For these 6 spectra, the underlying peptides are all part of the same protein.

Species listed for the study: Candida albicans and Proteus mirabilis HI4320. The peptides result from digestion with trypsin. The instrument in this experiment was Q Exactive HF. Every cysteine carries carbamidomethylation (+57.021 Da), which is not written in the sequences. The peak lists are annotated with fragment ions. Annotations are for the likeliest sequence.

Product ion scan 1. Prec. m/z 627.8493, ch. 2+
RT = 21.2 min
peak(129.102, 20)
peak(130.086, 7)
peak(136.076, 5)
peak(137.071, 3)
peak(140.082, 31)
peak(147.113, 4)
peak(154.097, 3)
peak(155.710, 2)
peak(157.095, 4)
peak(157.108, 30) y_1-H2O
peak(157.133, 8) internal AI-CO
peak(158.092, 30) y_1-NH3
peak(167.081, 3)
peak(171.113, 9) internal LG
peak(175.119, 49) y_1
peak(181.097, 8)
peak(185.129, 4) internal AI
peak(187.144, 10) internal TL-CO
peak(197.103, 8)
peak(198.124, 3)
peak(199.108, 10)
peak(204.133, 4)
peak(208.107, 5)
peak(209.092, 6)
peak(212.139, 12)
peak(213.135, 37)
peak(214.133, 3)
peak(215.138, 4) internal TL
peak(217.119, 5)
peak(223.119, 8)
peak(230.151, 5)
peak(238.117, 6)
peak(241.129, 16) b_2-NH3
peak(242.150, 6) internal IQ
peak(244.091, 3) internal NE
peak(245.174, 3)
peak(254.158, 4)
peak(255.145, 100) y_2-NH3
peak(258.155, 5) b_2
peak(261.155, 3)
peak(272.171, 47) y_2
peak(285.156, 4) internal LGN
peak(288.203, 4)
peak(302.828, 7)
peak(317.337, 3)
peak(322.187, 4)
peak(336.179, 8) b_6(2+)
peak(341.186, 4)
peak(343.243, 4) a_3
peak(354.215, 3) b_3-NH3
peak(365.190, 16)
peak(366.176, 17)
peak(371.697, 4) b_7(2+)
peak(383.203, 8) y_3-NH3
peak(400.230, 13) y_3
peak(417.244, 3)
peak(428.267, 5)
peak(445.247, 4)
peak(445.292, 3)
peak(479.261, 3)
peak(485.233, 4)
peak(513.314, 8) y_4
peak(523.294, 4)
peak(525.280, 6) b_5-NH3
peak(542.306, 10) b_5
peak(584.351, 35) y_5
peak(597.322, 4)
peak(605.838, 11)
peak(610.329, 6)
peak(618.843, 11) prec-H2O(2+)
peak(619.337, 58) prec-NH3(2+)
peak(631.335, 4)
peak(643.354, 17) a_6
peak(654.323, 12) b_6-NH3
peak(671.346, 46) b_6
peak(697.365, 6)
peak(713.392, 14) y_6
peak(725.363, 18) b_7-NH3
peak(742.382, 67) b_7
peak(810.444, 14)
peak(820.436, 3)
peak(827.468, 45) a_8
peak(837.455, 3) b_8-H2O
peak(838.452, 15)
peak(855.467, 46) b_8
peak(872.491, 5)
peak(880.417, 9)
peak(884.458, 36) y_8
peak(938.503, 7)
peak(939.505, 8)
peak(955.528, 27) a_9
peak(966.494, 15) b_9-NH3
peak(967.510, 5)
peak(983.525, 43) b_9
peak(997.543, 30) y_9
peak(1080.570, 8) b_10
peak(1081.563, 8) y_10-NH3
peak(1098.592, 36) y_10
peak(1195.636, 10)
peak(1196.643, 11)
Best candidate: RTLGNEAIQPR
Posterior probability: 99%

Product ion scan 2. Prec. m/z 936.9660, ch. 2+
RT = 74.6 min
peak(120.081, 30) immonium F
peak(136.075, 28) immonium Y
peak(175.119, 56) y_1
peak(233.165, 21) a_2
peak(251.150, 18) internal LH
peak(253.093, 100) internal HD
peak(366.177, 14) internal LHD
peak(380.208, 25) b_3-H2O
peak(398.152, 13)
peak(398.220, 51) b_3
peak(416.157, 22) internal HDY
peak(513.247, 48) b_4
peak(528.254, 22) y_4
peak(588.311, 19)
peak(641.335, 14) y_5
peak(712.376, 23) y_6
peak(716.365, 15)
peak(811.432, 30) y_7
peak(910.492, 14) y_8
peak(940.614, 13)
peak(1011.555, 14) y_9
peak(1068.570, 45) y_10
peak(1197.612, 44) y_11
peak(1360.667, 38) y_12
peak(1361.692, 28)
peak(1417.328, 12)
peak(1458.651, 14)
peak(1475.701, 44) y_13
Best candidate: FLHDYEGTVVAITHDR
Posterior probability: 99%

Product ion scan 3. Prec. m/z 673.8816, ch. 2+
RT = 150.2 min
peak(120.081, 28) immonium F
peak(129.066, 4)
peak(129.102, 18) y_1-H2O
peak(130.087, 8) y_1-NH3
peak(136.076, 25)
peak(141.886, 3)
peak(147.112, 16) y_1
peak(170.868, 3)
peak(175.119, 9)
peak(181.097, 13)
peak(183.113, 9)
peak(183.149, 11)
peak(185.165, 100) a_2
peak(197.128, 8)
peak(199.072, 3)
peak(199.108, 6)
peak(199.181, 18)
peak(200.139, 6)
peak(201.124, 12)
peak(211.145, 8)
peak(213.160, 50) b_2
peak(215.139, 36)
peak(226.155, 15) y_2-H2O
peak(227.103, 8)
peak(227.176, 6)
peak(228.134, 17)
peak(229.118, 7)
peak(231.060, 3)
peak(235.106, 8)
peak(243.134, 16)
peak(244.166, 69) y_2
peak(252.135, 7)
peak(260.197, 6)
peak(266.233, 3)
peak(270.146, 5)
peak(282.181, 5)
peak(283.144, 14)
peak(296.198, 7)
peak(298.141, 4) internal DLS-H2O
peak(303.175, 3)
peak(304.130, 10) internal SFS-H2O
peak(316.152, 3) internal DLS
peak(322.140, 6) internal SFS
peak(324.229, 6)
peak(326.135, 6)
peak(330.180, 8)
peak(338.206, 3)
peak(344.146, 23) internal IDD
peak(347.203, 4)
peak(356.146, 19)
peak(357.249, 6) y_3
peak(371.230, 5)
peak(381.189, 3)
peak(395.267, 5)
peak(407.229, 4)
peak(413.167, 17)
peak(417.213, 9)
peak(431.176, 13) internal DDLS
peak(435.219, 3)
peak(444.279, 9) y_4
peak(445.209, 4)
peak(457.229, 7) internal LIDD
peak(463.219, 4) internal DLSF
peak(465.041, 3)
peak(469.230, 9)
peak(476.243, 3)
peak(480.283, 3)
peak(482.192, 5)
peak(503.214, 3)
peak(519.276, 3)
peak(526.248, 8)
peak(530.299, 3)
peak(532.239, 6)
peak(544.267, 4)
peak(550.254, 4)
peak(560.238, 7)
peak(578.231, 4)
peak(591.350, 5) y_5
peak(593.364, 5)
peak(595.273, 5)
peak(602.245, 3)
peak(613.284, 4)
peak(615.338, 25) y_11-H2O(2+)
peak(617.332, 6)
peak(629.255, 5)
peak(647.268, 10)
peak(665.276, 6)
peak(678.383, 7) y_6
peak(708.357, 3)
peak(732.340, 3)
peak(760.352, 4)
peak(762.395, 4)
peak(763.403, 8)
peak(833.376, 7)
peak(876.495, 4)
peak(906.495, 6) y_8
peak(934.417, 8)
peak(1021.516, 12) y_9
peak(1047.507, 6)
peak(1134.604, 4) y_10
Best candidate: VLIDDLSFSIPK
Posterior probability: 99%
Further peaks fit a co-eluting peptide: YFPTAPILALTNNEETAR/3 at m/z 674.35, with 175.119 [y_1] | 347.203 [y_3] | 476.243 [y_4] | 833.376 [y_7] | 934.417 [y_8] | 1047.507 [y_9]

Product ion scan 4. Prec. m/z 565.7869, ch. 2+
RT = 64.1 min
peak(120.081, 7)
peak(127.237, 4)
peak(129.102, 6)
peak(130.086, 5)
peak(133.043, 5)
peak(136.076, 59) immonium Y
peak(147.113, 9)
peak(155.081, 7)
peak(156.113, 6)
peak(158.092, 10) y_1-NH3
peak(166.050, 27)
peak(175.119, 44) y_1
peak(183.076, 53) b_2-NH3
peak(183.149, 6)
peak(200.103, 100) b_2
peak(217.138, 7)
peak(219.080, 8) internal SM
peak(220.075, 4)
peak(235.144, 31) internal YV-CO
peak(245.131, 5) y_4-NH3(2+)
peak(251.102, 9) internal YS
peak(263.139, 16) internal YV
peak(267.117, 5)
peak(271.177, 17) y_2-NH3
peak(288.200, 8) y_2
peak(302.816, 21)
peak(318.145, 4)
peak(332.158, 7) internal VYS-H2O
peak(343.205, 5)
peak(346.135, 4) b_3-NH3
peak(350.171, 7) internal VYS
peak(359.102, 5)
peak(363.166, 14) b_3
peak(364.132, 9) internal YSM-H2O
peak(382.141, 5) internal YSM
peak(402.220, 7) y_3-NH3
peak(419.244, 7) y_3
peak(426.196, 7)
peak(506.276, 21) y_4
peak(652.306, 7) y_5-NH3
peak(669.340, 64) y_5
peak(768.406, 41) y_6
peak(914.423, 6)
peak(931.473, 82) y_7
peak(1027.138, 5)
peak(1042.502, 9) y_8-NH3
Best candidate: AQYVYSMLR
Posterior probability: 99%

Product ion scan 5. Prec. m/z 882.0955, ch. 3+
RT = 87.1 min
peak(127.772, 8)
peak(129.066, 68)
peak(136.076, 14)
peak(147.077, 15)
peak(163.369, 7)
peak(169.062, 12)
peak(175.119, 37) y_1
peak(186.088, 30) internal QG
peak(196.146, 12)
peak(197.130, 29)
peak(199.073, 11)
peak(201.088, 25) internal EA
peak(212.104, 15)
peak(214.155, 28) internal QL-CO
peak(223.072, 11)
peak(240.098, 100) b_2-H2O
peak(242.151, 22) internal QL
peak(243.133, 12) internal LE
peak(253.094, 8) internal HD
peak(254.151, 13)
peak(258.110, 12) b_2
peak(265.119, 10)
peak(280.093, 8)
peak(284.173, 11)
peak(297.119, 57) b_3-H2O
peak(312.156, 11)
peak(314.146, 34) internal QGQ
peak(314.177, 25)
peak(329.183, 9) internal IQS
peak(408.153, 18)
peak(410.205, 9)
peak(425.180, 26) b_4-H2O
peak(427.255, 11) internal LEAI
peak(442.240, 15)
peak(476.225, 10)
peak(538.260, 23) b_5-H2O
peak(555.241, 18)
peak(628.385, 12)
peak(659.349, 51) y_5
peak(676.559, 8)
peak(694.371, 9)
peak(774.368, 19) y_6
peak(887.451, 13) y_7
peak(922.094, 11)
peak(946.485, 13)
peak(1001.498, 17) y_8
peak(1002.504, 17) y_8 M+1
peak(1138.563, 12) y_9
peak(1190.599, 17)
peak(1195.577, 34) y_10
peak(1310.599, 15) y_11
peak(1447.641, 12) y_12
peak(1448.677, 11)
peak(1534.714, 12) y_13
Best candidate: EQGQLEAIIQSHDGHNLDNQLER
Posterior probability: 99%

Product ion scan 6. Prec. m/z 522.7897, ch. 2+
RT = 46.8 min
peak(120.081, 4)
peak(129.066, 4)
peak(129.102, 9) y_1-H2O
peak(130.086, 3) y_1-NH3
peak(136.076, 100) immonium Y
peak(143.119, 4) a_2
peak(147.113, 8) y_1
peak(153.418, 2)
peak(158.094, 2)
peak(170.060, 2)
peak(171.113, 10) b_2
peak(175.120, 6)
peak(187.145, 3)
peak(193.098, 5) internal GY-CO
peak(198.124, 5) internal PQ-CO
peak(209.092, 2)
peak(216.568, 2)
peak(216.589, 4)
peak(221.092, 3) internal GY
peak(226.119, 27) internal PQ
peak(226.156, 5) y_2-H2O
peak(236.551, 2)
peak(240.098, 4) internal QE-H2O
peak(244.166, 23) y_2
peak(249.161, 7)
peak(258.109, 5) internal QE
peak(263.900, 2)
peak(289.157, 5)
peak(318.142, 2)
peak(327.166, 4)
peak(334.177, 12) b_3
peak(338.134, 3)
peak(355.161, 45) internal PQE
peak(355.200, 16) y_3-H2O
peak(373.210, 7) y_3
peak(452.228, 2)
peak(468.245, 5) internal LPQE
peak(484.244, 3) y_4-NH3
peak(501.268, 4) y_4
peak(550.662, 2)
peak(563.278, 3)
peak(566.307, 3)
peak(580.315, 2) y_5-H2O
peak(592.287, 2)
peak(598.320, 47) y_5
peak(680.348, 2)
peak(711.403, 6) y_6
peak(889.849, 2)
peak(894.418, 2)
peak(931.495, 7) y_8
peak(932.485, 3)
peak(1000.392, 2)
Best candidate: IGYLPQEPK
Posterior probability: 99%

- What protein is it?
  Energy-dependent translational throttle protein EttA (ettA, B4EY48, Proteus mirabilis).

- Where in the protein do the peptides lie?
  AQYVYSMLR (2-10), IGYLPQEPK (71-79), EQGQLEAIIQSHDGHNLDNQLER (124-146), FLHDYEGTVVAITHDR (204-219), VLIDDLSFSIPK (337-348), RTLGNEAIQPR (536-546).

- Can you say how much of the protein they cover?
  14% coverage, from 80 of 555 residues.